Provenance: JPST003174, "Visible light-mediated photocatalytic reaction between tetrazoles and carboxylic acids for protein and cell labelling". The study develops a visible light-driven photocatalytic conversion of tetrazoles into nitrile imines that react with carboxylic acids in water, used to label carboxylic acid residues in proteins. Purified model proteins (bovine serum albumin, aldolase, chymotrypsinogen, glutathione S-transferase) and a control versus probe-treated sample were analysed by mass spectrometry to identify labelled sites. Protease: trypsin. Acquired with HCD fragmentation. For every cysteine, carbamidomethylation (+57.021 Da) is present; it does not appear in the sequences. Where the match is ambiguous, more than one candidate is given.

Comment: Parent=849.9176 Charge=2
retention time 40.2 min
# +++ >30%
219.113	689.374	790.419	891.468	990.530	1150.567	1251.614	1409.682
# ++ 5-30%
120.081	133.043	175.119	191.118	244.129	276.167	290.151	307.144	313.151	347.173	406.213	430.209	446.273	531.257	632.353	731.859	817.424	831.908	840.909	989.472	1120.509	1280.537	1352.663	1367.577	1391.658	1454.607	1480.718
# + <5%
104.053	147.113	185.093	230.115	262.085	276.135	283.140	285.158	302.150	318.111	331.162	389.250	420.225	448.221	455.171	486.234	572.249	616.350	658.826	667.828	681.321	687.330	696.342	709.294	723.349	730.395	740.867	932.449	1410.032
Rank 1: FAAGTTCVTTGWGLTR
Certainty: 0.99
Other contenders: n/a
Mass error: +0.7 ppm | Intensity explained: 79% | Bonds covered: 14 of 15 | Termini: one end was not made by the enzyme | Residues the ladder does not order: F1-A2
Peak labels: 891.468: y8 | 1150.567: y10 | 1251.614: y11 | 990.530: y9 | 1409.682: y13 | 219.113: b2 | 790.419: y7 | 689.374: y6 | 191.118: a2 | 446.273: y4 | 1352.663: y12 | 1480.718: y14 | 120.081: imm(F) | 290.151: b3 | 531.257: b6-18 | 430.209: b5-18 | 276.167: y2 | 632.353: y5 | 840.909: prec-18^2 | 347.173: b4 | 133.043: imm(C(cam)) | 175.119: y1 | 731.859: y14-18^2 | 331.162: internal-AGTT | 448.221: b5 | 230.115: internal-AGT | 420.225: a5 | 740.867: y14^2 | 389.250: y3 | 262.085: internal-TC | 696.342: y13-18^2 | 667.828: y12-18^2 | 709.294: b7